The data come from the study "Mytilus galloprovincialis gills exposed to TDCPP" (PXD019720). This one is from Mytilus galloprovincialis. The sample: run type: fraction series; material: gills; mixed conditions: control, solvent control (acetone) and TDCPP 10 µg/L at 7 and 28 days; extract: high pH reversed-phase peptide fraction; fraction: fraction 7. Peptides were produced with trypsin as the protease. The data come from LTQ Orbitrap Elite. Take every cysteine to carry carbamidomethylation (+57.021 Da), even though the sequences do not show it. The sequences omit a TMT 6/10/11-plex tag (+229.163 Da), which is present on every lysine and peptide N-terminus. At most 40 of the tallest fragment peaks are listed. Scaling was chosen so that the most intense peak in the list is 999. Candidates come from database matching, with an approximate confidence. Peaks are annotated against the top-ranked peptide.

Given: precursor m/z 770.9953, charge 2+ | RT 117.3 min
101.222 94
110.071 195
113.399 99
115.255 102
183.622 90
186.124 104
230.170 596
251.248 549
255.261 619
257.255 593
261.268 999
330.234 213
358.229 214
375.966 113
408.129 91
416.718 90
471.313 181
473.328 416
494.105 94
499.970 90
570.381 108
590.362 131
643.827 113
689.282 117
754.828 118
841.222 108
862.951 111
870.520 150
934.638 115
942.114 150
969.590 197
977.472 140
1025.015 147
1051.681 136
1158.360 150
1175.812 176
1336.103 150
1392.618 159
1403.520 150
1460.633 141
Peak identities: cleaved tag = 230.17, y(2) = 473.33, b(1) = 358.23, a(1) = 330.23, b(7) = 969.59, b(2) = 471.31, b(6) = 870.52, b(3) = 570.38
Leading candidate: QIVSNVVVPK
Posterior probability: 99%
Modifications: only the fixed ones
Monoisotopic mass: 1539.9754 Da
Share of listed intensity explained: 25%
Cleavages seen: 6 of 9
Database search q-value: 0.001
Taxon: Mytilus galloprovincialis